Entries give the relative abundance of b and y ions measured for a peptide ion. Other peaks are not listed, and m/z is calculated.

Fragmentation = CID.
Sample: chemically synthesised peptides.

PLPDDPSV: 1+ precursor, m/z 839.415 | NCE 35
302.171	8 (y3)
417.198	4 (y4)
423.224	3 (b4)
538.251	56 (b5)
629.278	100 (y6)
722.336	5 (b7)
742.362	3 (y7)

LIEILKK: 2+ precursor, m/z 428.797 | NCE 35
147.113	4 (y1)
227.175	23 (b2)
275.208	3 (y2)
315.713	3 (y5^2+)
355.744	2 (b6^2+)
356.218	11 (b3)
372.255	8 (y6^2+)
388.292	6 (y3)
469.302	7 (b4)
501.376	14 (y4)
582.386	6 (b5)
630.419	100 (y5)
710.481	1 (b6)
743.503	8 (y6)

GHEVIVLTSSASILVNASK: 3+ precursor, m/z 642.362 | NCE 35
234.145	7 (y2)
305.182	7 (y3)
324.130	2 (b3)
374.721	3 (b7^2+)
416.250	3 (y8^2+)
419.225	47 (y4)
423.199	2 (b4)
425.245	8 (b8^2+)
451.769	3 (y9^2+)
468.761	6 (b9^2+)
495.285	2 (y10^2+)
512.277	5 (b10^2+)
518.293	77 (y5)
536.283	4 (b5)
538.801	51 (y11^2+)
547.796	15 (b11^2+)
589.325	13 (y12^2+)
591.312	33 (b12^2+)
631.377	75 (y6)
635.351	6 (b6)
647.854	22 (b13^2+)
695.401	15 (y14^2+)
704.396	100 (b14^2+)
744.461	30 (y7)
748.435	9 (b7)
751.943	1 (y15^2+)
753.930	62 (b15^2+)
801.477	7 (y16^2+)
810.951	25 (b16^2+)
831.493	53 (y8)
846.470	35 (b17^2+)
849.483	8 (b8)
865.999	5 (y17^2+)
889.986	30 (b18^2+)
902.531	15 (y9)
936.515	2 (b9)
989.563	7 (y10)
1076.595	3 (y11)
1177.642	2 (y12)
1181.616	3 (b12)
1294.700	3 (b13)

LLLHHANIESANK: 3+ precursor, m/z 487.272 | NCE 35
227.175	9 (b2)
343.211	3 (b6^2+)
388.201	2 (y7^2+)
400.232	11 (b7^2+)
419.225	8 (y4)
456.774	8 (b8^2+)
477.318	3 (b4)
492.249	2 (y9^2+)
521.296	8 (b9^2+)
548.267	9 (y5)
560.778	19 (y10^2+)
564.812	2 (b10^2+)
600.330	8 (b11^2+)
614.377	3 (b5)
617.320	100 (y11^2+)
657.352	4 (b12^2+)
661.352	5 (y6)
673.862	21 (y12^2+)
775.394	3 (y7)
799.457	2 (b7)
846.432	3 (y8)
983.490	7 (y9)

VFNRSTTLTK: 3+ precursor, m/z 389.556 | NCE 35
147.113	2 (y1)
247.144	11 (b2)
248.160	3 (y2)
259.148	2 (b4^2+)
353.188	3 (b6^2+)
361.245	5 (y3)
403.711	3 (b7^2+)
460.762	100 (y8^2+)
462.292	7 (y4)
510.777	2 (b9^2+)
517.288	3 (b4)
534.296	68 (y9^2+)
563.340	1 (y5)

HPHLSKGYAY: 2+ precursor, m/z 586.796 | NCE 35
182.081	2 (y1)
235.119	85 (b2)
253.118	2 (y2)
350.698	7 (b6^2+)
460.741	7 (b8^2+)
469.740	22 (y8^2+)
473.203	4 (y4)
485.262	3 (b4)
496.259	26 (b9^2+)
518.267	60 (y9^2+)
572.294	2 (b5)
601.298	2 (y5)
688.330	4 (y6)
700.389	1 (b6)
757.410	4 (b7)
801.414	11 (y7)
920.474	3 (b8)
938.473	100 (y8)
991.511	2 (b9)
1035.526	4 (y9)

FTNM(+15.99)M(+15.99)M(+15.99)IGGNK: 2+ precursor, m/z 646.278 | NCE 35
244.645	3 (y5^2+)
249.123	7 (b2)
261.156	5 (y2)
318.177	10 (y3)
363.166	5 (b3)
375.199	48 (y4)
465.198	6 (y8^2+)
488.283	21 (y5)
510.202	7 (b4)
522.220	100 (y9^2+)
572.743	20 (y10^2+)
635.318	11 (y6)
657.237	3 (b5)
782.354	19 (y7)
804.273	7 (b6)
917.357	19 (b7)
929.389	14 (y8)
974.378	6 (b8)
1031.400	3 (b9)
1043.432	21 (y9)
1144.479	1 (y10)
1145.442	10 (b10)

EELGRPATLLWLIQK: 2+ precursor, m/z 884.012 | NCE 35
275.171	5 (y2)
388.255	12 (y3)
429.198	1 (b4)
484.264	3 (b9^2+)
501.340	16 (y4)
540.806	8 (b10^2+)
585.299	17 (b5)
633.846	49 (b11^2+)
669.916	7 (y11^2+)
682.352	5 (b6)
687.419	22 (y5)
690.388	42 (b12^2+)
698.427	5 (y12^2+)
746.930	8 (b13^2+)
753.389	8 (b7)
754.969	59 (y13^2+)
800.503	11 (y6)
810.959	8 (b14^2+)
819.490	30 (y14^2+)
854.437	7 (b8)
913.587	3 (y7)
967.521	16 (b9)
1014.635	5 (y8)
1080.605	63 (b10)
1085.672	2 (y9)
1182.724	31 (y10)
1266.684	53 (b11)
1379.768	63 (b12)
1395.847	1 (y12)
1492.852	100 (b13)
1620.911	22 (b14)

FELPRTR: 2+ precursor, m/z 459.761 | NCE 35
175.119	2 (y1)
265.164	4 (y4^2+)
276.167	2 (y2)
277.118	9 (b2)
322.182	31 (b5^2+)
372.706	1 (b6^2+)
386.227	3 (y6^2+)
432.268	100 (y3)
529.320	5 (y4)
642.405	2 (y5)
643.356	2 (b5)
744.404	2 (b6)
771.447	3 (y6)

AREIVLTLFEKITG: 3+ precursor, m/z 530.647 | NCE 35
177.087	6 (y2)
341.716	1 (b6^2+)
347.692	6 (y6^2+)
392.240	5 (b7^2+)
404.234	5 (y7^2+)
418.266	8 (y4)
448.782	23 (b8^2+)
454.758	4 (y8^2+)
470.272	1 (b4)
522.316	11 (b9^2+)
547.309	10 (y5)
560.834	1 (y10^2+)
569.341	2 (b5)
586.837	4 (b10^2+)
650.885	5 (b11^2+)
681.898	1 (y12^2+)
682.425	4 (b6)
694.377	30 (y6)
707.427	100 (b12^2+)
757.951	18 (b13^2+)
783.472	6 (b7)
807.461	3 (y7)
896.556	3 (b8)
908.509	1 (y8)

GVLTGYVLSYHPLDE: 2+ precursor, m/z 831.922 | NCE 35
270.181	1 (b3)
371.229	2 (b4)
428.250	3 (b5)
473.224	15 (y4)
487.235	2 (y8^2+)
591.314	8 (b6)
595.814	2 (b11^2+)
610.283	19 (y5)
618.301	1 (y10^2+)
644.340	5 (b12^2+)
646.812	4 (y11^2+)
690.382	23 (b7)
697.335	8 (y12^2+)
700.882	8 (b13^2+)
753.877	17 (y13^2+)
758.396	17 (b14^2+)
773.346	30 (y6)
803.466	67 (b8)
860.378	100 (y7)
890.498	13 (b9)
973.463	39 (y8)
1053.562	13 (b10)
1072.531	24 (y9)
1190.620	25 (b11)
1235.594	10 (y10)
1292.616	11 (y11)
1393.663	7 (y12)
1400.757	3 (b13)

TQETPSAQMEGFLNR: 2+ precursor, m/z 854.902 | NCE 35
289.162	3 (y2)
359.156	6 (b3)
402.246	8 (y3)
460.204	16 (b4)
549.314	4 (y4)
606.336	19 (y5)
625.303	13 (y11^2+)
644.289	2 (b6)
675.827	10 (y12^2+)
715.326	4 (b7)
735.378	13 (y6)
740.348	7 (y13^2+)
804.378	2 (y14^2+)
843.384	4 (b8)
866.419	16 (y7)
974.425	5 (b9)
994.477	17 (y8)
1065.515	6 (y9)
1103.467	9 (b10)
1152.547	4 (y10)
1160.489	2 (b11)
1249.599	100 (y11)
1307.557	6 (b12)
1350.647	18 (y12)
1420.641	5 (b13)
1479.690	14 (y13)
1534.684	2 (b14)

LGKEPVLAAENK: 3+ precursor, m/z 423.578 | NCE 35
231.121	2 (y4^2+)
261.156	8 (y2)
263.155	2 (b5^2+)
299.208	77 (b3)
312.689	39 (b6^2+)
323.182	85 (y6^2+)
369.231	92 (b7^2+)
372.716	6 (y7^2+)
390.198	14 (y3)
404.750	46 (b8^2+)
428.250	2 (b4)
440.269	13 (b9^2+)
461.235	62 (y4)
504.790	4 (b10^2+)
525.303	4 (b5)
532.273	100 (y5)
549.811	4 (y10^2+)
578.322	12 (y11^2+)
624.372	65 (b6)
645.357	46 (y6)
737.456	16 (b7)
808.493	1 (b8)

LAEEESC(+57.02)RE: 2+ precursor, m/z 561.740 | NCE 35
185.128	25 (b2)
304.162	27 (y2)
314.171	22 (b3)
340.637	6 (y5^2+)
405.158	3 (y6^2+)
443.214	40 (b4)
464.192	43 (y3)
469.680	59 (y7^2+)
488.214	68 (b8^2+)
505.198	17 (y8^2+)
551.224	68 (y4)
572.256	11 (b5)
659.288	10 (b6)
680.267	83 (y5)
809.309	90 (y6)
819.319	6 (b7)
938.352	100 (y7)
975.420	13 (b8)
1009.389	17 (y8)